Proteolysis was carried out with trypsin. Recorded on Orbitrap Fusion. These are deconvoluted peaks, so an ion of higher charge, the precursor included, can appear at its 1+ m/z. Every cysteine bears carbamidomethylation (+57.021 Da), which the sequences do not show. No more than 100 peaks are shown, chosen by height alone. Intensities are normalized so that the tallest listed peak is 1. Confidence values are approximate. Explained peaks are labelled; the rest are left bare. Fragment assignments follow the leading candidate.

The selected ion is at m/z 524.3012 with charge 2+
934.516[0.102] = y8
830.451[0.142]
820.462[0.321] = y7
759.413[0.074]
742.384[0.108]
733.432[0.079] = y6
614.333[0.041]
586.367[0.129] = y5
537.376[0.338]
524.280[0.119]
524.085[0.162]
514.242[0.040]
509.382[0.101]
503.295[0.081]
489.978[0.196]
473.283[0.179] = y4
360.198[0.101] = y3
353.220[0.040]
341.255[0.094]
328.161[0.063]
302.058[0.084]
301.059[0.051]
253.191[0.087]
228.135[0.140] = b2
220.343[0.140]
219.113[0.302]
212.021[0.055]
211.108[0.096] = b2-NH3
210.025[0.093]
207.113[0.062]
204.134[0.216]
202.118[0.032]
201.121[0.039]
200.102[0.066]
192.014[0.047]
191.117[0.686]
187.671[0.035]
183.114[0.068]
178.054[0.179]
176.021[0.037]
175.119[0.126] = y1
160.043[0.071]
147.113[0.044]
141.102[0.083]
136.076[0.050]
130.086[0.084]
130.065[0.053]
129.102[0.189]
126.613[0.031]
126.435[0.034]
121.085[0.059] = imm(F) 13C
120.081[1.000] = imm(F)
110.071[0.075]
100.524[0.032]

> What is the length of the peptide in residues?
Residues: 9.

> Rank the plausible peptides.
INSFLLANR
Confidence in the match: 0.99

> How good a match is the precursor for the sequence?
Theoretical m/z = 524.3009, thus error = +0.5 ppm.